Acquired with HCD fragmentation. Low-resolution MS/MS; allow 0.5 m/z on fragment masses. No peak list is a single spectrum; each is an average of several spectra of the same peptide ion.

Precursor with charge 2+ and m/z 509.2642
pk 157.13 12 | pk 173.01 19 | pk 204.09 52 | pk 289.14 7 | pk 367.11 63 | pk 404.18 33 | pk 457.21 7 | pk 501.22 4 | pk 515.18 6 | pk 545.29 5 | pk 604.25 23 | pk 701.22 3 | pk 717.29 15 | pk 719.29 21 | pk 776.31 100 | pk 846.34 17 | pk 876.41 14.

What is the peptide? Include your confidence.
#1 AAVGDAESGLK (almost certain, 99%)

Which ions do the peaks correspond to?
y8 (776.31), y4 (404.18), y6 (604.25), y7 (719.29), a6 (457.21), y5-H2O (515.18), p-NH3++ (501.22), b8 (701.22)

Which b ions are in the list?
b8.

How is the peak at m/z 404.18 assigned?
The annotation at m/z 404.18 is y4, which stands for the last 4 residues (SGLK), charge 1+.

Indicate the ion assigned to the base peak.
At m/z 776.31: y8, corresponding to the last 8 residues (GDAESGLK), charge 1+.

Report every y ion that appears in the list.
y4, y6, y7 and y8.